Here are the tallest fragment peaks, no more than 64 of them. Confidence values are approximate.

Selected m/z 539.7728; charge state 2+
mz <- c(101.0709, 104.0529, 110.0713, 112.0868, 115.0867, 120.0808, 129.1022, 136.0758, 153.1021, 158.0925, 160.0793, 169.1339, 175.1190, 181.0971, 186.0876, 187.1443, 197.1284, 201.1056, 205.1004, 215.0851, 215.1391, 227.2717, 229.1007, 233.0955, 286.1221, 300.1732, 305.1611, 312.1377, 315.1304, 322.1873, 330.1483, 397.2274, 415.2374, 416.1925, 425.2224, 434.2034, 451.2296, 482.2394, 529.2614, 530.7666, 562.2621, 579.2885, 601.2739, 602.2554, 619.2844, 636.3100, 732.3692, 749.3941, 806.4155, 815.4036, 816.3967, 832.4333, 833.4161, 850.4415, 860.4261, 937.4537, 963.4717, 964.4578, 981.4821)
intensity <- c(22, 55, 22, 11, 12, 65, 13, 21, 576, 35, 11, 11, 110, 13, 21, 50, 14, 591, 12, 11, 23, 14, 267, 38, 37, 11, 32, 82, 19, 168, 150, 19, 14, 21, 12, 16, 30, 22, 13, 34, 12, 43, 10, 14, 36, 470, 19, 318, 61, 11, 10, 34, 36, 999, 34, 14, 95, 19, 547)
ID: PMTLGQEFR 0.99
Precursor error: +3.1 ppm | Cleavages seen: 8 of 8 | Termini: one end was not made by the enzyme | Order not shown by the fragments: none
Peak assignments: 101.0709 immonium Q, 104.0529 immonium M, 112.0868 immonium R-NH3, 120.0808 immonium F, 158.0925 y1-NH3, 175.1190 y1, 186.0876 GQ internal, 187.1443 TL-CO internal, 197.1284 TL-H2O internal, 201.1056 a2, 205.1004 MT-CO internal, 215.0851 MT-H2O internal, 215.1391 TL internal, 229.1007 b2, 233.0955 MT internal, 305.1611 y2-NH3, 312.1377 b3-H2O, 315.1304 GQE internal, 322.1873 y2, 330.1483 b3, 425.2224 b4-H2O, 434.2034 y3-NH3, 451.2296 y3, 482.2394 b5-H2O, 530.7666 precursor-H2O++, 562.2621 y4-NH3, 579.2885 y4, 619.2844 y5-NH3, 636.3100 y5, 732.3692 y6-NH3, 749.3941 y6, 832.4333 y7-H2O, 833.4161 y7-NH3, 850.4415 y7, 963.4717 y8-H2O, 964.4578 y8-NH3, 981.4821 y8

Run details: The sample was digested using trypsin. The method of fragmentation was HCD.